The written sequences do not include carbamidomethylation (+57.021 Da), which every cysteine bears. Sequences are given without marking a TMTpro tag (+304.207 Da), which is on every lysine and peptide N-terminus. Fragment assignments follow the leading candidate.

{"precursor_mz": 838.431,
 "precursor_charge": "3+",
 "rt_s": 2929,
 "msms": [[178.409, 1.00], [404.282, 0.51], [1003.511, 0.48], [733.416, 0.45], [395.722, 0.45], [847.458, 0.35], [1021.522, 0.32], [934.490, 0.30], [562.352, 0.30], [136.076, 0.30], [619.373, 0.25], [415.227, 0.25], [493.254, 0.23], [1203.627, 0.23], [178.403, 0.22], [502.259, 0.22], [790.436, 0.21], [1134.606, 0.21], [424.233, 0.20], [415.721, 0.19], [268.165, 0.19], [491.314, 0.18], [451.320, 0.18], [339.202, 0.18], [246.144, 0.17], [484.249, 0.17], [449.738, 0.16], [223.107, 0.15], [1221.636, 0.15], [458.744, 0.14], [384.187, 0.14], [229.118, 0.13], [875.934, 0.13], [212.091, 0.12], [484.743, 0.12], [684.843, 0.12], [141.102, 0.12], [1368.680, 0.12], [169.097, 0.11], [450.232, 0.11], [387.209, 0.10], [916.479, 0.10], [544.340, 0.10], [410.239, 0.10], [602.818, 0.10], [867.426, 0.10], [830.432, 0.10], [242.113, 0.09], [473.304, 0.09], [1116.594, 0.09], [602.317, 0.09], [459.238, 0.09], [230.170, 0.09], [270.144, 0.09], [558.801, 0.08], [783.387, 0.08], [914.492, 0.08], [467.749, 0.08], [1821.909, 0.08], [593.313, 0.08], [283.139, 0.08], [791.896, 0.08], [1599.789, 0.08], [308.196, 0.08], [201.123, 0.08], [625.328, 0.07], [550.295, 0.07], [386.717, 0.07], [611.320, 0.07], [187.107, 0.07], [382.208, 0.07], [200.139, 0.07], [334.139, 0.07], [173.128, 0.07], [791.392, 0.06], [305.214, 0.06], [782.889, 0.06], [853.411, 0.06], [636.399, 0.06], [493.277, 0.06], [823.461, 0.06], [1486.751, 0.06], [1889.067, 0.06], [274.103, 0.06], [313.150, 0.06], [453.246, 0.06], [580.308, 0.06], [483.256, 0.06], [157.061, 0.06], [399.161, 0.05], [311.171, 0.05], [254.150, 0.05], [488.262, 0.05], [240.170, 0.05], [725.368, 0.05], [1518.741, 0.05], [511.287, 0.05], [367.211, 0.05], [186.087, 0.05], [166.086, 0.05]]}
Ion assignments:
- 246.14: y2+
- 914.49: y10+
- 404.28: b1+
- 491.31: b2+
- 562.35: b3+
- 619.37: b4+
- 733.42: b5+
- 790.44: b6+
- 847.46: b7+
- 934.49: b8+
- 1021.52: b9+
- 1134.61: b10+
- 1221.64: b11+
- 1599.79: b14+
- 229.12: y2-NH3+
- 473.30: b2-H2O+
- 544.34: b3-H2O+
- 830.43: b7-NH3+
- 916.48: b8-H2O+
- 1003.51: b9-H2O+
- 1116.59: b10-H2O+
- 1203.63: b11-H2O+
- 268.17: internal PAV
- 283.14: internal NPA
- 313.15: internal TNP
- 339.20: internal PAVA
- 382.21: internal NPAV
- 384.19: internal TNPA
- 410.24: internal PAVAA
- 511.29: internal PAVAAT
- 136.08: imm. Y
- 305.21: intact tag
Peptide call: VSAGNGGSSLSYTNPAVAATSANL
Certainty: 99%
Could also be: none
Modifications: only the fixed ones | Source protein: Mucin-1 (MUC1, P15941) | Protein positions: 1232-1255 | Organism: Homo sapiens | Order not shown by the fragments: Y12-N14, P15-A22, N23-L24

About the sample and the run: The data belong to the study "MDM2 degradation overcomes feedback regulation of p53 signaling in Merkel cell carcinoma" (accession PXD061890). Taxon: Homo sapiens. Digested with trypsin. Fragment spectra were generated by HCD and measured on Orbitrap Fusion Lumos.